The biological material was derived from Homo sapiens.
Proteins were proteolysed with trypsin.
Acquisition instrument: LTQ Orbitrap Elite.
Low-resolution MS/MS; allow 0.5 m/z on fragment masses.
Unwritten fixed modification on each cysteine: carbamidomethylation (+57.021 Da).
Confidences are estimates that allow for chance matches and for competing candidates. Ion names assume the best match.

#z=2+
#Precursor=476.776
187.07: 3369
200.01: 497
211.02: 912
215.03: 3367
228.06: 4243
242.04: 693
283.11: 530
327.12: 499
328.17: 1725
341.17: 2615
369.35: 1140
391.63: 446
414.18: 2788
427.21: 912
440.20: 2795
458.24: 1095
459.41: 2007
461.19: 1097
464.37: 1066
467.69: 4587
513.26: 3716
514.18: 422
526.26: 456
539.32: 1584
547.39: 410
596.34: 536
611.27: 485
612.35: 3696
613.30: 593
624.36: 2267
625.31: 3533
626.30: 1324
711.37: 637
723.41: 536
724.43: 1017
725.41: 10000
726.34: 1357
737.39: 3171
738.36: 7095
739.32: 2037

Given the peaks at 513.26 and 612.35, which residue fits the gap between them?
For a gap of 99.09, the match is valine (V), with residue mass 99.07.

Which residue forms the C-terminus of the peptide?
It is arginine (R).

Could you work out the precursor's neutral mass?
951.537 Da, which is the difference m/z − 1.00728 multiplied by 2.

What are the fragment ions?
242.04 = y2 +GR(+10); 414.18 = y4 +GD; 513.26 = y5 +V; 612.35 = y6 +V; 725.41 = y7 +L; 427.21 = y8^2 +Q; 228.06 = b2 +VQ; 341.17 = b3 +L; 440.20 = b4 +V; 539.32 = b5 +V; 596.34 = b6 +G; 711.37 = b7 +D; 211.02 = b2-NH3; 200.01 = a2; 467.69 = precursor-H2O^2; 514.18 = y5 isotope; 613.30 = y6 isotope; 726.34 = y7 isotope

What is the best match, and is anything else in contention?
VQLVVGDGR(+10) [secure]

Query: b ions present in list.
b2, b3, b4, b5, b6 and b7.